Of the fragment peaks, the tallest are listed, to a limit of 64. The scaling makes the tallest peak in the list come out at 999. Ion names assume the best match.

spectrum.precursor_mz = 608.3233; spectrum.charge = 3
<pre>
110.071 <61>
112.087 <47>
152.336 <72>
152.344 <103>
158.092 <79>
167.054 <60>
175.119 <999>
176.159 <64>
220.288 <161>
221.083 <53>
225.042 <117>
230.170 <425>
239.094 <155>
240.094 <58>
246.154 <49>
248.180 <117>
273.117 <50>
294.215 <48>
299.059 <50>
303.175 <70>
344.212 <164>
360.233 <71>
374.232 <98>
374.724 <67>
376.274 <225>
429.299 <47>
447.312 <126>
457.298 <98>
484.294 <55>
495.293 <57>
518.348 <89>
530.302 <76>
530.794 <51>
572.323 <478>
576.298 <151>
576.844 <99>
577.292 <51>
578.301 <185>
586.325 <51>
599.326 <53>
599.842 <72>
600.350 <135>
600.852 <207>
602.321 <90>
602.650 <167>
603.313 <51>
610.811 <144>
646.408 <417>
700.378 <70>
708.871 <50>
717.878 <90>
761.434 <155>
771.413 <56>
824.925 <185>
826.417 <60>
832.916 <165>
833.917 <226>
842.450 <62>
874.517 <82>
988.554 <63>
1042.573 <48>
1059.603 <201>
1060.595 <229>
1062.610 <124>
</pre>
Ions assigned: 112.087 [immonium R-NH3]; 158.092 [y1-NH3]; 175.119 [y1]; 230.170 [tag ion]; 273.117 [y2-NH3]; 294.215 [b1 2+]; 374.232 [b2 2+]; 530.794 [b5 2+]; 602.321 [p-H2O 3+]; 602.650 [p-NH3 3+]; 610.811 [b6 2+]; 708.871 [b8-H2O 2+]; 717.878 [b8 2+]; 824.925 [b10 2+]; 1042.573 [b5-H2O]
Likeliest peptide: [TMT6plex]-K[TMT6plex]C[Carbamidomethyl]PSQ[Deamidated]C[Carbamidomethyl]ITVDR [probable, 95%]
Calculated mass: 1821.9483 Da
Error: -0.1 ppm
Matched intensity: 31%
Cleavages seen: 6 of 10
Measured neutral mass: 1821.948 Da

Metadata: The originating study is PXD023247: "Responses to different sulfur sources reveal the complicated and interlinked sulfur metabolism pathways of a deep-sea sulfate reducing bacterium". Sample: Oceanidesulfovibrio marinus. Sample details: run type: fraction series; strain: CS1; material: cells. Peptides were produced with trypsin as the protease. Tandem mass spectra were obtained on Q Exactive Plus by means of HCD fragmentation.